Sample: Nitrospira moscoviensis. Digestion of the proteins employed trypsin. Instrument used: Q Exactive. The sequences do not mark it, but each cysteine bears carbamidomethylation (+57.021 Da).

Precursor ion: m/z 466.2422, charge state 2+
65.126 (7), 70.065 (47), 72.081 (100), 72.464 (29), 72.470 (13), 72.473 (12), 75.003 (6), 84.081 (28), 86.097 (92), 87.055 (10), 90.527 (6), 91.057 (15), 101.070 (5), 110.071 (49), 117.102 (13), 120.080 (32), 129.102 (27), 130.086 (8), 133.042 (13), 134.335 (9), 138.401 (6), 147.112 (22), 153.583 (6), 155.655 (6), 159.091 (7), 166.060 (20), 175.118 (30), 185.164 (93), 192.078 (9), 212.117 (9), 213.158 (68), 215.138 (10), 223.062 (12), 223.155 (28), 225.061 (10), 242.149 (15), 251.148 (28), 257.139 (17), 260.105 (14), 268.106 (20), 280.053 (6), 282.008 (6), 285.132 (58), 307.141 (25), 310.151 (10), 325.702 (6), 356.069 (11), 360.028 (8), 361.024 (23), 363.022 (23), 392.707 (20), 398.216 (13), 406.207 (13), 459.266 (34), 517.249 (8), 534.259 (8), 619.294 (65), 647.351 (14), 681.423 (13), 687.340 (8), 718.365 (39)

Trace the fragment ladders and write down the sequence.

The precursor at m/z 466.2422, charge 2+, has a neutral mass of 930.470 Da.

y series, read from the C-terminus, starting from water plus a proton (19.018):
y1 147.112: +128.094 = K
y2 307.141: +160.029 = C(+57.02)
y3 406.207: +99.066 = V
y5 647.351: +241.144 = tentatively L/I + Q, order unknown
Going from the last y ion to the whole peptide (MH+): 284.13 = tentatively F + H, order unknown

b ladder as read from the N-terminus, with a proton (1.007) as the base:
b2 285.132: +284.125 = tentatively F + H, order unknown
b3 398.216: +113.084 = L/I

Across the two ladders, b 398.216 to the complement of y 406.207: 128.06 = Q

These singly charged ions give only part of the sequence: [284.125 Da]LQVCK. L stands for leucine or isoleucine, which have the same mass.

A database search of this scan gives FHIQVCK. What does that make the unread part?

284.125 Da is FH, whose residues add up to 284.127.
Whole peptide: calculated 930.475 Da, measured 930.470.

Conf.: firm, 99%
Assigned peaks:
m/z 147.112: y1
m/z 307.141: y2
m/z 406.207: y3
m/z 647.351: y5
m/z 392.707: y6^2
m/z 285.132: b2
m/z 398.216: b3
m/z 129.102: y1-H2O
m/z 130.086: y1-NH3
m/z 257.139: a2
m/z 72.081: immonium V
m/z 84.081: immonium K-NH3
m/z 86.097: immonium L/I
m/z 101.070: immonium Q
m/z 110.071: immonium H
m/z 120.080: immonium F
m/z 133.042: immonium C(cam)